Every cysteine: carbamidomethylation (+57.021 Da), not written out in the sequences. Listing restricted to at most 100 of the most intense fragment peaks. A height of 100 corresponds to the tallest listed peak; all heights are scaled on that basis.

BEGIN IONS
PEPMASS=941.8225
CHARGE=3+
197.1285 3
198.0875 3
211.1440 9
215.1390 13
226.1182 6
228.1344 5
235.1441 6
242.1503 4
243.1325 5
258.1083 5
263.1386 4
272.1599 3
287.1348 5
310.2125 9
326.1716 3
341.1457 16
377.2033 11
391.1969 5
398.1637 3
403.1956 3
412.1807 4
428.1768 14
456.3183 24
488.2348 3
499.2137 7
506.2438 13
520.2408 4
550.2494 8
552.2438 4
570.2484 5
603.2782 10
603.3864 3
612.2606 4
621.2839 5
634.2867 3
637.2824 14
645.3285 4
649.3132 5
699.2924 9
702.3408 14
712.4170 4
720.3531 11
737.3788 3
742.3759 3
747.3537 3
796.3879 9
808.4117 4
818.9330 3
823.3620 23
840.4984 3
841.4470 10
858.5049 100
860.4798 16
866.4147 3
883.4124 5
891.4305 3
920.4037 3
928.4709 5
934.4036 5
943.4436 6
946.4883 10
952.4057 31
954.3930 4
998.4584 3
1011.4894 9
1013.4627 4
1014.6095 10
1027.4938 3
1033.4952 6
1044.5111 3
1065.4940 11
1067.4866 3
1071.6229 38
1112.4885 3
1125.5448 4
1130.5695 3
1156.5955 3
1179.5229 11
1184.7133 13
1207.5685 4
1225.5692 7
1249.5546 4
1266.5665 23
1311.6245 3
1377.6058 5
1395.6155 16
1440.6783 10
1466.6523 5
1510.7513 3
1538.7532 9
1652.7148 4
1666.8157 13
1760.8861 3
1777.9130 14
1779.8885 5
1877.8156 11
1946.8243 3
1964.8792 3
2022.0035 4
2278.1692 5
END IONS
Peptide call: YVQETVYDNLQSAQLGGVPGTFPLVK (99%)
Modified residues: none | Formula: C129H199N31O40 | Monoisotopic mass: 2822.4491 Da | Precursor error: -1.2 ppm | Explained intensity: 37% | Bonds covered: 16 of 25 | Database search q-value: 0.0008 | Taxon: Nematostella vectensis | Measured neutral mass: 2822.446 Da | Order not shown by the fragments: Y1-V2, Q11-S12, A13-Q14, G17-V18, P19-T21, P23-K26
Ions assigned: [(858.5049, "y8"), (1071.6229, "y11"), (456.3183, "y4"), (702.3408, "b6-H2O"), (1184.7133, "y12"), (720.3531, "b6"), (1440.6783, "b12"), (1014.6095, "y10"), (603.2782, "b5-H2O"), (310.2125, "PLV internal"), (1225.5692, "b10"), (235.1441, "a2"), (391.1969, "b3"), (228.1344, "LGG internal"), (621.2839, "b5"), (287.1348, "QSA internal"), (883.4124, "b7"), (520.2408, "b4"), (1207.5685, "b10-H2O"), (263.1386, "b2"), (403.1956, "PGTF internal"), (998.4584, "b8"), (603.3864, "y5"), (1112.4885, "b9"), (840.4984, "y8-H2O")]

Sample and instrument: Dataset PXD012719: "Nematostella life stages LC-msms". The sample originates from Nematostella vectensis. Proteolytic enzyme: trypsin. MS used: Q Exactive. Fragment peaks have been charge-reduced to 1+ wherever their charge could be determined.